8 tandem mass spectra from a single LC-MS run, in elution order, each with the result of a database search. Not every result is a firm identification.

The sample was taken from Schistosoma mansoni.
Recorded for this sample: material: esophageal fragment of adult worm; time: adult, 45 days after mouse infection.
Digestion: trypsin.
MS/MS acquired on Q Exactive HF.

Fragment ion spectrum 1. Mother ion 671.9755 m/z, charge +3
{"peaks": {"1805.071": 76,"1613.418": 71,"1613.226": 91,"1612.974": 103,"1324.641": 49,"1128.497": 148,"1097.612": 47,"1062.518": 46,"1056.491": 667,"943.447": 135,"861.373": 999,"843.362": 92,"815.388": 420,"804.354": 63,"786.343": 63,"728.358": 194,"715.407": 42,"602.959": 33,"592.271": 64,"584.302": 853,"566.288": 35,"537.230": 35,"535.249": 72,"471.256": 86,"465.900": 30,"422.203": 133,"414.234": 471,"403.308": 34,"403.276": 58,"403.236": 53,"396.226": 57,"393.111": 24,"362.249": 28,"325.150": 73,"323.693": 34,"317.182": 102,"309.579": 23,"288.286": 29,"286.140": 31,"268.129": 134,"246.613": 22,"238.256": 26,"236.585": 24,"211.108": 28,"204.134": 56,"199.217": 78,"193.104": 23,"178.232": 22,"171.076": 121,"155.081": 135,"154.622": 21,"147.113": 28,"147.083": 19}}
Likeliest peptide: GPP(ox)GPP(ox)GPDGPP(ox)GASGSP(ox)GPP(ox)GK - 65%
What each peak is: b10 (861.373) | y6 (584.302) | y12 (1056.491) | y4 (414.234) | y9 (815.388) | y8 (728.358) | b13 (1128.497) | y11 (943.447) | b2 (155.081) | b3 (268.129) | b5 (422.203) | internal-P(ox)G (171.076) | y3 (317.182) | b10-H2O (843.362) | y5 (471.256) | b4 (325.150) | b6 (535.249) | b7 (592.271) | b9-H2O (786.343) | b9 (804.354) | y4-H2O (396.226) | y2 (204.134) | internal-PP(ox)GPDG (537.230) | y1 (147.113) | internal-PP(ox) (211.108)

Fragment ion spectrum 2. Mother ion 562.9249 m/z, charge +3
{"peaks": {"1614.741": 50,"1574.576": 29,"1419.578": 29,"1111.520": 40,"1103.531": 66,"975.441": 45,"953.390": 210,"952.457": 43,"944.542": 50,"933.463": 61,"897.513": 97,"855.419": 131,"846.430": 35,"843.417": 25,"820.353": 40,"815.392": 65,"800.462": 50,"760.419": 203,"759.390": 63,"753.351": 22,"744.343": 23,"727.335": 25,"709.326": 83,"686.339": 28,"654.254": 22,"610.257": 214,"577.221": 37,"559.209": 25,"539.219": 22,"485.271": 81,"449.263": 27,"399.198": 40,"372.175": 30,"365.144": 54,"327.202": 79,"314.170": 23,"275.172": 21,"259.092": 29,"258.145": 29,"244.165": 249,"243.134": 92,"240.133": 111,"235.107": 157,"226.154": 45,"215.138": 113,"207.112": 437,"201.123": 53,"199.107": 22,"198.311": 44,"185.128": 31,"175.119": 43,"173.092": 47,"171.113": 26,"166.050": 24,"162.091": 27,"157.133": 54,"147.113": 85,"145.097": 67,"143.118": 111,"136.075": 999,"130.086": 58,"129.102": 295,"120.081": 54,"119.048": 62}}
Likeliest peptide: YALEEKDEVANT(ph)PK - 98%
Formula: C70H112N17O29P
Matched intensity: 68%
Cleavages seen: 7 of 13
Residues the ladder does not order: Y1-A2, L3-K6, D7-E8, N11-T12
What each peak is: imm Y (136.075) | a2 (207.112) | y1-H2O (129.102) | y2 (244.165) | y5 (610.257) | y8 (953.390) | b2 (235.107) | y8-H3PO4 (855.419) | internal-LE-CO (215.138) | internal-VA-CO (143.118) | internal-EK-H2O (240.133) | internal-LE (243.134) | y1 (147.113) | y6 (709.326) | y3-H3PO4 (327.202) | y1-NH3 (130.086) | internal-AL-CO (157.133) | y2-H2O (226.154) | y7-H2O (820.353) | internal-AL (185.128) | internal-LEE (372.175) | internal-EK (258.145) | internal-EE (259.092) | internal-VA (171.113) | internal-ALE (314.170) | y13-H2O^2+ (753.351) | y4 (539.219)

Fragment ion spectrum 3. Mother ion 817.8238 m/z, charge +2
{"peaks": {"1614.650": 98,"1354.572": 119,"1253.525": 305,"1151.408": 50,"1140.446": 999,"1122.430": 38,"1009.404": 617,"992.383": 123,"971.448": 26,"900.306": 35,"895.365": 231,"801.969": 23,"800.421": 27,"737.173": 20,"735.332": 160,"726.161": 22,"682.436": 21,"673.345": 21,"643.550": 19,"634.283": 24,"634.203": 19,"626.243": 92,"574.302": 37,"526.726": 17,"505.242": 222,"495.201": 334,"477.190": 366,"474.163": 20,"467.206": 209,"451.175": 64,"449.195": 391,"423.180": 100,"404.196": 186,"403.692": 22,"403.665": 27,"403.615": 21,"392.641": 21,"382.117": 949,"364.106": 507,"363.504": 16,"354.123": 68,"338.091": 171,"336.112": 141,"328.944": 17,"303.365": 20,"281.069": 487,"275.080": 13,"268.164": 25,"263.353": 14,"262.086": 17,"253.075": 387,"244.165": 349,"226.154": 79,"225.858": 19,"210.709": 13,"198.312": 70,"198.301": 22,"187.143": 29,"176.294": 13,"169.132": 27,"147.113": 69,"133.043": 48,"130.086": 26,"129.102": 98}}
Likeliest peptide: C(pyrocam)HTIMNC(cam)TETC(cam)PK - 75%
What each peak is: y9 (1140.446) | b3 (382.117) | y8 (1009.404) | b3-H2O (364.106) | b2 (281.069) | a2 (253.075) | b4-H2O (477.190) | y2 (244.165) | b4 (495.201) | y10 (1253.525) | y7 (895.365) | y4 (505.242) | a4 (467.206) | y3 (404.196) | y6 (735.332) | y8-NH3 (992.383) | y11 (1354.572) | y1-H2O (129.102) | b5 (626.243) | y2-H2O (226.154) | y1 (147.113) | a3 (354.123) | imm C(cam) (133.043) | y9-H2O (1122.430) | b7 (900.306) | y1-NH3 (130.086) | y5 (634.283) | internal-C(cam)T (262.086) | internal-NC(cam) (275.080)

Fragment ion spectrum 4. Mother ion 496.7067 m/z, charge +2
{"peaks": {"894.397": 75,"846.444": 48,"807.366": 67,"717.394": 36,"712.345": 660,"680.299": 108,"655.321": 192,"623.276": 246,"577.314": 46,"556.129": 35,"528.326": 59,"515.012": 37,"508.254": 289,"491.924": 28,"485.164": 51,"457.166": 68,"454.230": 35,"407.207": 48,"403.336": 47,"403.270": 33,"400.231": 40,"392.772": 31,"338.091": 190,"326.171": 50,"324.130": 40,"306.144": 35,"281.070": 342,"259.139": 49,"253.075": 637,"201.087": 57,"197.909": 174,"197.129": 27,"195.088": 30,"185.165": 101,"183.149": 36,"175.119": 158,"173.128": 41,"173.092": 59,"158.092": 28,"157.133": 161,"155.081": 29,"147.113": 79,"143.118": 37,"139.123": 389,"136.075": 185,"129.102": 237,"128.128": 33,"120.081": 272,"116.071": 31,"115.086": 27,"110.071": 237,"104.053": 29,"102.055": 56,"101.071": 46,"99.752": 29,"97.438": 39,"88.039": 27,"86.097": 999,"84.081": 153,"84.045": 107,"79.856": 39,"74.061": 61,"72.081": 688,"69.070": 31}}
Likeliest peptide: C(pyrocam)HGFTMTR - 75%
What each peak is: y6 (712.345) | a2 (253.075) | b2 (281.070) | y4 (508.254) | imm F (120.081) | imm H (110.071) | y5 (655.321) | b3 (338.091) | y1 (175.119) | a4 (457.166) | imm T (74.061) | b4 (485.164) | y2-NH3 (259.139) | y3 (407.207) | internal-GFT (306.144) | imm M (104.053) | y1-NH3 (158.092)

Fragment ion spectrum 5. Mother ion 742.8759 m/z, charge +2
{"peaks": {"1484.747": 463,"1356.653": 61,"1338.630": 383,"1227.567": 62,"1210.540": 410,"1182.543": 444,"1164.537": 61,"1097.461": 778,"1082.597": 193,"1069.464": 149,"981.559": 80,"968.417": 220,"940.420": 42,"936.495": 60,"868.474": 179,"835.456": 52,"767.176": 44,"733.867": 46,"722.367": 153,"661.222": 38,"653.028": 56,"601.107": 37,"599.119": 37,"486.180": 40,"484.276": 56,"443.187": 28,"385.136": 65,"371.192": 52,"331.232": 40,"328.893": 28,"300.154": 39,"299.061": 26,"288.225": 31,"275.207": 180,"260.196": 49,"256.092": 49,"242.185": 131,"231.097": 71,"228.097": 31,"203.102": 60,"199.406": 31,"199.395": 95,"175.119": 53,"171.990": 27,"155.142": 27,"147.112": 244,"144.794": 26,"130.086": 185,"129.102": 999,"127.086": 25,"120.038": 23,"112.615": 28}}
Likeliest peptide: DGTETITVEELKK plus a sodium ion in place of a proton (+21.982 Da), site not determined - 90%
What each peak is: y1-H2O (129.102) | b10 (1097.461) | prec (1484.747) | a11 (1182.543) | b11 (1210.540) | b12 (1338.630) | y1 (147.112) | b9 (968.417) | y9 (1082.597) | y1-NH3 (130.086) | y2 (275.207) | y7 (868.474) | a10 (1069.464) | internal-LK (242.185) | y8 (981.559) | internal-TE (231.097) | b4-H2O (385.136) | internal-TE-CO (203.102) | b3-H2O (256.092) | prec-H2O^2+ (733.867) | a9 (940.420) | b5-H2O (486.180)

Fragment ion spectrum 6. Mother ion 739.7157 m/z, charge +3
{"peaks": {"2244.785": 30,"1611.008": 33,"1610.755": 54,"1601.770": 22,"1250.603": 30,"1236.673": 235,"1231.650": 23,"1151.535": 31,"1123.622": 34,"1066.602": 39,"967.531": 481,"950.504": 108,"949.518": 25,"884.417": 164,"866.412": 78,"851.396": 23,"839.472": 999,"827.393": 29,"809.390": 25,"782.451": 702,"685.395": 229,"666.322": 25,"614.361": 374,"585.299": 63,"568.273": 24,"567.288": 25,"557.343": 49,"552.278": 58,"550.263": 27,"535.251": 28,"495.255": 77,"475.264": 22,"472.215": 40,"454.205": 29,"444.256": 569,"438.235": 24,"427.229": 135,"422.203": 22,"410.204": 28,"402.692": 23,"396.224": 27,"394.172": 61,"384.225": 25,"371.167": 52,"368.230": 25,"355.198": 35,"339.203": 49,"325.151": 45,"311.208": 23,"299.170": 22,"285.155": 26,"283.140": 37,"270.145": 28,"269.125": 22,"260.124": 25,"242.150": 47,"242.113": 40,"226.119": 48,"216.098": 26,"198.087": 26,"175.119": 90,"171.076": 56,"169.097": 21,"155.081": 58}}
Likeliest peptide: AGSAGQLGGQGPP(ox)GVQGPAGIP(ox)GVR - 75%
What each peak is: y9 (839.472) | y8 (782.451) | y4 (444.256) | y10 (967.531) | y6 (614.361) | y13 (1236.673) | y7 (685.395) | b11 (884.417) | y4-NH3 (427.229) | y10-NH3 (950.504) | y1 (175.119) | b11-H2O (866.412) | internal-PP(ox)GVQ (495.255) | b7 (585.299) | internal-PP(ox)GVQG (552.278) | internal-GP (155.081) | internal-P(ox)G (171.076) | y5 (557.343) | internal-PAGI (339.203) | internal-GPA (226.119) | internal-QL (242.150) | internal-GPP(ox)G (325.151) | b6 (472.215) | y11 (1066.602) | internal-QGP (283.140) | internal-AGIP(ox) (355.198) | y12 (1123.622) | b14 (1151.535) | b15 (1250.603) | b6-H2O (454.205) | b10 (827.393) | internal-P(ox)GV (270.145) | internal-GVQ (285.155) | b3 (216.098) | b3-H2O (198.087) | b10-H2O (809.390) | b7-H2O (567.288) | b7-NH3 (568.273) | y6-NH3^2+ (299.170) | b4-H2O (269.125) | internal-PA (169.097)

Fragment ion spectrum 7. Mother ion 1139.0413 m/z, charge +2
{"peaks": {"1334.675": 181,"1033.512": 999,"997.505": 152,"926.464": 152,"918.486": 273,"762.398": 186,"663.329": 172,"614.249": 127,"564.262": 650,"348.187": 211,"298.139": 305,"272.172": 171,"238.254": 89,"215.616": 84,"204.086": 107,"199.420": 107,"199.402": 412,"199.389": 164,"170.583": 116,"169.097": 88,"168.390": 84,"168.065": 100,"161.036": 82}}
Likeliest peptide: DTPAESNDLSTIN(deam)GVVVSESGGK - 90%
Formula: C93H153N25O41
Matched intensity: 61%
Cleavages seen: 7 of 22
Residues the ladder does not order: D1-L9, S10-I12, G14-V15, S18-E19, S20-K23
What each peak is: y11 (1033.512) | y6 (564.262) | internal-PAE (298.139) | y10 (918.486) | y4 (348.187) | y8 (762.398) | y14 (1334.675) | y7 (663.329) | internal-PA (169.097)

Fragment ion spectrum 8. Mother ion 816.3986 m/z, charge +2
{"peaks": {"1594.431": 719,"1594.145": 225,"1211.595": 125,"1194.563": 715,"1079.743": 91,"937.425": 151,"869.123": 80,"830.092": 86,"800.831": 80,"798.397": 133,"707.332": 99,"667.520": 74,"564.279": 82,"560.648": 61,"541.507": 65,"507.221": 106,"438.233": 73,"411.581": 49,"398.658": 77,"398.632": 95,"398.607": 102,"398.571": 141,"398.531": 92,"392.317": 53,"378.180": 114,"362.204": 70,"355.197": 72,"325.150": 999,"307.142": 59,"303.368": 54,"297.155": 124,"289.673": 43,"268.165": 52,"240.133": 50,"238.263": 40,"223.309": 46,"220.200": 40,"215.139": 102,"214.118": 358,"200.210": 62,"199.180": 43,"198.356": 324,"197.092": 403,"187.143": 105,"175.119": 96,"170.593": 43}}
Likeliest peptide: VNQ(-nh3)IGSLTESIEAC(cam)K - 55%; VN(-nh3)QIGSLTESIEAC(cam)K - 15%
The site of the modification is ambiguous.
What each peak is for the leading candidate: b3 (325.150) | y11 (1194.563) | b2-NH3 (197.092) | b2 (214.118) | y8 (937.425) | a3 (297.155) | y3 (378.180) | y4 (507.221) | internal-LT-CO (187.143) | internal-LT (215.139) | y6 (707.332) | b6-H2O (564.279) | b4 (438.233) | y2 (307.142)